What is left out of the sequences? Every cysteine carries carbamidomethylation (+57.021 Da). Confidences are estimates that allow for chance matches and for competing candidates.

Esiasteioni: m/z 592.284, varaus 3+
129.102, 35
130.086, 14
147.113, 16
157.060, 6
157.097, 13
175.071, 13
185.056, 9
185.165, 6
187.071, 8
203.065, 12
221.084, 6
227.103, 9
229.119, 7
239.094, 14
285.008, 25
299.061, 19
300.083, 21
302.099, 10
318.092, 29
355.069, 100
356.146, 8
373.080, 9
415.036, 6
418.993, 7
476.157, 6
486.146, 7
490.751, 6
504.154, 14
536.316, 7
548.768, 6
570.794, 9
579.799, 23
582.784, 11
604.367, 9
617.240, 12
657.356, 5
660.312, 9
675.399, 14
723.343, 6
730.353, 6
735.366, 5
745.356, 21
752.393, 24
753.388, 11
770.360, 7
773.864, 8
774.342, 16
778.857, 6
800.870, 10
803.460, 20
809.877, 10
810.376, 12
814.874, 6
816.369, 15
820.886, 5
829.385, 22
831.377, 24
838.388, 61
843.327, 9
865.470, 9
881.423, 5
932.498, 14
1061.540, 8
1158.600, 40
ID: IN[Deamidated]SDGEPEEGAASKIEK [99%]
Calculated mass: 1773.8269 Da | Explained intensity: 37% | Bonds covered: 10 of 16 | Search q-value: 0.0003 | Taxon: Bacillus atrophaeus | Observed mass: 1773.830 Da
Matched peaks:
y1-H2O: 129.102
y1-NH3: 130.086
y1: 147.113
b2: 229.119
internal-N[Deamidated]SD-H2O: 300.083
internal-DGE: 302.099
internal-N[Deamidated]SD: 318.092
internal-EPE: 356.146
y11-H2O^2: 570.794
y11^2: 579.799
y5: 604.367
b6: 617.240
y6: 675.399
y14^2: 730.353
y15^2: 773.864
y8: 803.460
b16^2: 814.874
y16^2: 831.377
b8: 843.327
y9: 932.498
y10: 1061.540
y11: 1158.600

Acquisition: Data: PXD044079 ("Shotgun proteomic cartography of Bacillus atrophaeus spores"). The sample was sourced from Bacillus atrophaeus ATCC 9372. Experimental condition: strain: ATCC 9372; material: spores; extract: SDS-PAGE single band, trypsin digest. The proteins underwent trypsin digestion. Spectrometer: Q Exactive HF.